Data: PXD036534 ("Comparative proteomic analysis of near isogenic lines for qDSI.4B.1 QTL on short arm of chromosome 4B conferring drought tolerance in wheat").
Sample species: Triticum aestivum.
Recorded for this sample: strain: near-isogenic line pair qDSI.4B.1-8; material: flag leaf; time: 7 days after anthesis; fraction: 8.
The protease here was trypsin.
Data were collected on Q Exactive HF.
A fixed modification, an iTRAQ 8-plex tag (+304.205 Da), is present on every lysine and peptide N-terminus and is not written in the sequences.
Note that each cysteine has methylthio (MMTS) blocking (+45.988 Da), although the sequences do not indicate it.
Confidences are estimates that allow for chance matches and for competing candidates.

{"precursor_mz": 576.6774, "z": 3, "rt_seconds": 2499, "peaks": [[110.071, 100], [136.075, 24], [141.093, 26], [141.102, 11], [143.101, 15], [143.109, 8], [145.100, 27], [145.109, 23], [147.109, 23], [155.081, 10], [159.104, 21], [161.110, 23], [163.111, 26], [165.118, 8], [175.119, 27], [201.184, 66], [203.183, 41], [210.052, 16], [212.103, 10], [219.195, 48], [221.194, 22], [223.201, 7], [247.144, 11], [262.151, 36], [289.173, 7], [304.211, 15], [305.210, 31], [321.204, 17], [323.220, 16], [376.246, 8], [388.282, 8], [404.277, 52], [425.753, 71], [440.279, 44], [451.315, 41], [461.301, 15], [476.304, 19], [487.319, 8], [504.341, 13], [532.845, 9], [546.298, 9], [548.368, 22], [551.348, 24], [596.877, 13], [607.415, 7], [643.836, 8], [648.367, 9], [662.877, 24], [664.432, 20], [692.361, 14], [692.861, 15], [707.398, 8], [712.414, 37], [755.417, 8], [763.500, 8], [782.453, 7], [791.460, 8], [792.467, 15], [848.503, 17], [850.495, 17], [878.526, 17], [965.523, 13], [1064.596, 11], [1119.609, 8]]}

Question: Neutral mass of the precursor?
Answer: Using (m/z − 1.00728) × 3, the mass is 1727.010 Da.

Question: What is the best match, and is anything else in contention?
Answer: VFLVDGADRK
Probability correct: 99%

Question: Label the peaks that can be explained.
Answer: 451.315 -> y1, 607.415 -> y2, 304.211 -> y2^2, 850.495 -> y5, 425.753 -> y5^2, 965.523 -> y6, 1064.596 -> y7, 662.877 -> y9^2, 404.277 -> b1, 551.348 -> b2, 664.432 -> b3, 763.500 -> b4, 878.526 -> b5, 305.210 -> intact tag

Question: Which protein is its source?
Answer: inorganic diphosphatase (CFC21_084689, A0A9R1L7T6), residues 67 to 76 (other genes whose proteins hold it: 1).

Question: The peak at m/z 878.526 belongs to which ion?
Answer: m/z: 878.526 | Ion: b5 | Description: the first 5 residues (VFLVD), charge 1+

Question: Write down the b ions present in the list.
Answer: b1, b2, b3, b4 and b5.